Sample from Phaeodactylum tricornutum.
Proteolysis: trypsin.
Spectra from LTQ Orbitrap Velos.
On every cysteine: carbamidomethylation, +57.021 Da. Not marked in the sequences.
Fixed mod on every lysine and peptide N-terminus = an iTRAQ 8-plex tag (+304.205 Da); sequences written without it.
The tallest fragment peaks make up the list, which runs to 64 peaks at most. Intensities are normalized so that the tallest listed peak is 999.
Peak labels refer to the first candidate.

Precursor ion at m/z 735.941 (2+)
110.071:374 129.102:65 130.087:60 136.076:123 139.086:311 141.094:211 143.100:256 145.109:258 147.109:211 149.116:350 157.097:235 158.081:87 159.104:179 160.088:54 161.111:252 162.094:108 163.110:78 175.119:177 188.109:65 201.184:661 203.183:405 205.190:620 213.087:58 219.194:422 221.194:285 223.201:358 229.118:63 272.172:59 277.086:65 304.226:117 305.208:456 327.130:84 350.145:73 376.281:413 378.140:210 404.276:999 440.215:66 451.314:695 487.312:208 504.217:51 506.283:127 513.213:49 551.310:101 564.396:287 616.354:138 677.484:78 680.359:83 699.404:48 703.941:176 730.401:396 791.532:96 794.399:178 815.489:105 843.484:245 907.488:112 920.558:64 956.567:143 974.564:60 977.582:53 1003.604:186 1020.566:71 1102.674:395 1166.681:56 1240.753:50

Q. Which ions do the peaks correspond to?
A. 451.314 = y1, 564.396 = y2, 677.484 = y3, 791.532 = y4, 920.558 = y5, 404.276 = b1, 551.310 = b2, 680.359 = b3, 794.399 = b4, 907.488 = b5, 1020.566 = b6, 1003.604 = y6-CH4SO, 616.354 = b3-CH4SO, 730.401 = b4-CH4SO, 843.484 = b5-CH4SO, 956.567 = b6-CH4SO, 376.281 = a1, 703.941 = precursor-CH4SO²⁺

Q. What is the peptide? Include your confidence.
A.
1. VM(ox)ENLLK | 99%

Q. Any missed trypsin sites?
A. Zero missed sites.